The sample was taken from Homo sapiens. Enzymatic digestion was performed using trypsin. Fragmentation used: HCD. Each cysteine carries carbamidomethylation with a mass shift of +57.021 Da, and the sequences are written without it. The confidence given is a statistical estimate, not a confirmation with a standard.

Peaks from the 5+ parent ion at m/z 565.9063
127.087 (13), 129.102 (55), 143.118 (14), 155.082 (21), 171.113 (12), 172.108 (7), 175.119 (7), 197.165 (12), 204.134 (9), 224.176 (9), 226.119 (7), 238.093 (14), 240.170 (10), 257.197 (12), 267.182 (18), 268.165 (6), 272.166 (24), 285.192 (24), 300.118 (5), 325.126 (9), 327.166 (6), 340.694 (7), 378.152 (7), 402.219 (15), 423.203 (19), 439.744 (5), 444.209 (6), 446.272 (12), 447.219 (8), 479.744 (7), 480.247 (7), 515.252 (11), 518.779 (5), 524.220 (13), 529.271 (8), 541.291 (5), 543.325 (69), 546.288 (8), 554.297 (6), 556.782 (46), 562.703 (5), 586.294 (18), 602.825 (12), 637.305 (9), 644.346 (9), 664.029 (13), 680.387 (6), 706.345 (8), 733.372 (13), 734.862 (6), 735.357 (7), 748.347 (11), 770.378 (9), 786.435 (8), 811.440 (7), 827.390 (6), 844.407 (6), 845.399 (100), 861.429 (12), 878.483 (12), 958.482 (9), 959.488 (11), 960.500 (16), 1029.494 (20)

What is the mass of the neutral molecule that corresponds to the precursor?
2824.495 Da, calculated as (m/z − 1.00728) × 5.

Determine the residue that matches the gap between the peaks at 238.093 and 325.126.
Gap of 87.033 observed, consistent with residue mass 87.032 for serine (S).

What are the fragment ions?
ion	m/z
y1	175.119
b2	238.093
y5^2	272.166
b3	325.126
internal PAAS	327.166
y6^2	340.694
b4-H2O	378.152
y12^3	402.219
y8^2	439.744
y4	446.272
y10^2	518.779
b5	524.220
b15^3	541.291
y5	543.325
y11^2	554.297
y12^2	602.825
b6	637.305
y19^3	664.029
y6	680.387
b15^2	811.440
y8	878.483

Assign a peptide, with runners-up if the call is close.
(carb)-GHSAQIAKPIRPGQHPAASPTHPSAIR
ID confidence: 0.99
Other possibilities: none close

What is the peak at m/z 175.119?
The ion y1 accounts for m/z 175.119: the last residue (R), charge 1+.